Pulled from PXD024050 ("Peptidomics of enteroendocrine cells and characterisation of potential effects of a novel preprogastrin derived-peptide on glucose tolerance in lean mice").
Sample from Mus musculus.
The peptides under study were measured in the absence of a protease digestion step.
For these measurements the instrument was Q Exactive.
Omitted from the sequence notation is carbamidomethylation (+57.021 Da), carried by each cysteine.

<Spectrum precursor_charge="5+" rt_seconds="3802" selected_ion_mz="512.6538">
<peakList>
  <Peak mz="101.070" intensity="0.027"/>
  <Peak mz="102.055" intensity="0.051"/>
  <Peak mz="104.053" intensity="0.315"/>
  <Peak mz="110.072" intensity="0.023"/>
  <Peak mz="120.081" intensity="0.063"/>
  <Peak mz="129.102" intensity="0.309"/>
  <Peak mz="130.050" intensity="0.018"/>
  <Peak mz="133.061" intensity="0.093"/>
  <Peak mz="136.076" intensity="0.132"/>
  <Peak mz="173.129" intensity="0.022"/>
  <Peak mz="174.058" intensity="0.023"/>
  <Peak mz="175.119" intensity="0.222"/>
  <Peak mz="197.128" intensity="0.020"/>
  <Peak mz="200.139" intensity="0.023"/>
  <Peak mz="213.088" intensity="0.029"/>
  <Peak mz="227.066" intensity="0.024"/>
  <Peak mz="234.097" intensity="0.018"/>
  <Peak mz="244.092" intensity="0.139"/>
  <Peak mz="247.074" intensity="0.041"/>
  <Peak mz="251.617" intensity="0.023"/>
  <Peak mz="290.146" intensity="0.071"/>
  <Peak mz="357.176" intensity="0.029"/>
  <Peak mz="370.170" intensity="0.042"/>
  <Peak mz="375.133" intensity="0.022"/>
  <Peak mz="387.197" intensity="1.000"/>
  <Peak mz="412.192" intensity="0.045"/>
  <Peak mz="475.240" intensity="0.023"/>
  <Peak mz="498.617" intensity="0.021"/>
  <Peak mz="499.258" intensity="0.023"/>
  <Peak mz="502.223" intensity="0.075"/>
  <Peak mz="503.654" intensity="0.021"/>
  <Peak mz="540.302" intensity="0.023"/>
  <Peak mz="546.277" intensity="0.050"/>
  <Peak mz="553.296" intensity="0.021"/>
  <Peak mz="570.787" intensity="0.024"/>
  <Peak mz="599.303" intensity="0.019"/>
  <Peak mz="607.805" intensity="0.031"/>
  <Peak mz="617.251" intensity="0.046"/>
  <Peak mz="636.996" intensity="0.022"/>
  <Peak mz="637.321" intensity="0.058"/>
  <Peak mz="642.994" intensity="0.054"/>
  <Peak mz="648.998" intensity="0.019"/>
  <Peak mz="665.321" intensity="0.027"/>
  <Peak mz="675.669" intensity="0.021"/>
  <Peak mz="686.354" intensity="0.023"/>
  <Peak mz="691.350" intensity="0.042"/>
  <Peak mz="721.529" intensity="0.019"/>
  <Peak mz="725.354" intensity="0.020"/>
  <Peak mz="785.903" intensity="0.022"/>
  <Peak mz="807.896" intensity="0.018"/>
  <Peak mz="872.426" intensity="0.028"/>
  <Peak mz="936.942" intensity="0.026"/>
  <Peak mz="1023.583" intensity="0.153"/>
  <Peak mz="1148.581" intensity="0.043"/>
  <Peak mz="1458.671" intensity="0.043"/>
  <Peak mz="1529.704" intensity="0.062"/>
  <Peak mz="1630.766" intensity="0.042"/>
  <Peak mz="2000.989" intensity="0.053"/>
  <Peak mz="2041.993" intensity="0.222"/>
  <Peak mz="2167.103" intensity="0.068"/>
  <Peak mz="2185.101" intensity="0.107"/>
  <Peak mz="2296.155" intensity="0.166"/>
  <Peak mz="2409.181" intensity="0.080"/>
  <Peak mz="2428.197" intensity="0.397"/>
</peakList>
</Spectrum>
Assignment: MDQLAKELTAEKRLEGEDDPDR (secure)
Modifications: none
Elemental formula: C105H175N31O41S
Monoisotopic mass: 2558.2282 Da
Precursor error: +1.7 ppm
Intensity explained: 65%
Protein match: Chromogranin-A (Chga, P26339)
Position in protein: 361-382
Organism: Mus musculus
Precursor neutral mass: 2558.233 Da
Peaks accounted for: y3+ = 387.197, y21+ = 2428.197, immonium M = 104.053, y1+ = 175.119, y20-NH3+ = 2296.155, internal DQ = 244.092, y19+ = 2185.101, y4+ = 502.223, y2+ = 290.146, y19-H2O+ = 2167.103, y13+ = 1529.704, y17+ = 2000.989, immonium E = 102.055, y5+ = 617.251, y20-NH3++ = 1148.581, y12+ = 1458.671, y18+++ = 691.350, y14+ = 1630.766, y3-NH3+ = 370.170, b2+ = 247.074, internal DQL = 357.176, internal DP = 213.088, y15++ = 872.426, immonium Q = 101.070, y11++ = 665.321, y16++ = 936.942, internal AK = 200.139, y4++ = 251.617, b3+ = 375.133